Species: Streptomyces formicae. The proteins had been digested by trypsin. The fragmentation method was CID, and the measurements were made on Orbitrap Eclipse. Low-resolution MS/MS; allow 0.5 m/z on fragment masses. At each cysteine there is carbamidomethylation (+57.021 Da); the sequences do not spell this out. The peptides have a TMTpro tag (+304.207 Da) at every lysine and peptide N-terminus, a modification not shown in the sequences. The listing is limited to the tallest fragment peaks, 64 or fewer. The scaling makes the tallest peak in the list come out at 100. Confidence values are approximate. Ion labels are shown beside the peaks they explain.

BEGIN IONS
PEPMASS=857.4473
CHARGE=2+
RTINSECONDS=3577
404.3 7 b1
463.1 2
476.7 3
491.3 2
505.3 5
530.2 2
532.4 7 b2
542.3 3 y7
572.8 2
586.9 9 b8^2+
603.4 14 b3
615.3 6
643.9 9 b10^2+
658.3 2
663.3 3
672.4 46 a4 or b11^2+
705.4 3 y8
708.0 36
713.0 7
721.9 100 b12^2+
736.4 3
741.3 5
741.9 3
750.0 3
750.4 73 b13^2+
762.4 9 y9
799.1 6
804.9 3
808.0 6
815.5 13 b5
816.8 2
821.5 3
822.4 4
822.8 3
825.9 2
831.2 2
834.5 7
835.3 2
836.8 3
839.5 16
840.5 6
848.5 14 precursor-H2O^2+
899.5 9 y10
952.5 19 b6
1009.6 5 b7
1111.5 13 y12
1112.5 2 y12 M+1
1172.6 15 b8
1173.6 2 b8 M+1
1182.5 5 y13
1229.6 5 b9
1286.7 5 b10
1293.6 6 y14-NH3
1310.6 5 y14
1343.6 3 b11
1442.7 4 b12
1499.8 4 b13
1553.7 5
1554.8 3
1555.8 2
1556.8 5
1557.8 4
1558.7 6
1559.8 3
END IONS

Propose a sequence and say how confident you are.
VQAPDHGYGGGVGPV [0.99]